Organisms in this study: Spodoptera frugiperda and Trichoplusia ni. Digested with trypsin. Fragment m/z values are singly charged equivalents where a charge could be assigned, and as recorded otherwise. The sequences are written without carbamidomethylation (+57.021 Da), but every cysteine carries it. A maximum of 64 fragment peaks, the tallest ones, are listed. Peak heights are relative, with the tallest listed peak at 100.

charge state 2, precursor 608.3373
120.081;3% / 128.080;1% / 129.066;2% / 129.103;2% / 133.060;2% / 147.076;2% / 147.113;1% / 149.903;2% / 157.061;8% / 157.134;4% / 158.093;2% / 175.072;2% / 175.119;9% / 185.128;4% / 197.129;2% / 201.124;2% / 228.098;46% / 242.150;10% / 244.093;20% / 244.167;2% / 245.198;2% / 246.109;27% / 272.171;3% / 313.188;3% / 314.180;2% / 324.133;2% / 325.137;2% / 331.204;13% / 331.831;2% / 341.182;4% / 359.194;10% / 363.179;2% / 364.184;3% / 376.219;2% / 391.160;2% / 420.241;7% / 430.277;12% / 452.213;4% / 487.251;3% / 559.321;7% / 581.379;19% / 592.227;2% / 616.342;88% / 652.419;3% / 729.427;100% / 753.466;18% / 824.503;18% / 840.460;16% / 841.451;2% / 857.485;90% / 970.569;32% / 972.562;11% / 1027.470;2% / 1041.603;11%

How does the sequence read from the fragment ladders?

Taking the precursor at m/z 608.3373 with its charge of 2+, we get a neutral mass of 1214.660 Da.

The y series is read from the C-terminus and starts from water plus a proton (19.018):
y1 175.119: +156.101 = R
y ion 430.277: +255.158 = a gap consistent with R + V
y ion 559.321: +129.044 = E
y ion 616.342: +57.021 = G
y ion 729.427: +113.085 = L/I
y ion 857.485: +128.058 = Q
y ion 970.569: +113.084 = L/I
y ion 1041.603: +71.034 = A
Taking the last y ion from MH+ leaves 174.06 = tentatively S + S

b-ion series, N-terminus onward, starting at 1.007 (a proton):
b2 175.072: +174.065 = tentatively S + S
b3 246.109: +71.037 = A
b4 359.194: +113.085 = L/I
b5 487.251: +128.057 = Q

Sequence with mass gaps: [gap 174.065]ALQLGE[gap 255.158]R. Each L may be isoleucine.

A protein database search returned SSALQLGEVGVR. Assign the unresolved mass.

174.065 Da is SS, whose residues add up to 174.064.
255.158 Da is VGV, whose residues add up to 255.158.
The whole peptide comes to 1214.662 Da, against 1214.660 measured.

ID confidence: secure, 99%
Peaks accounted for:
a2	147.08
b2-H2O	157.06
internal-AL-CO	157.13
y1-NH3	158.09
b2	175.07
y1	175.12
internal-AL	185.13
b3-H2O	228.10
internal-LQ	242.15
b3	246.11
internal-ALQ	313.19
y3-NH3	314.18
b4-H2O	341.18
b4	359.19
y8-H2O(2+)	420.24
y4	430.28
b5	487.25
y5	559.32
y6	616.34
y7	729.43
y8-NH3	840.46
y8	857.49
y9	970.57
y10	1041.60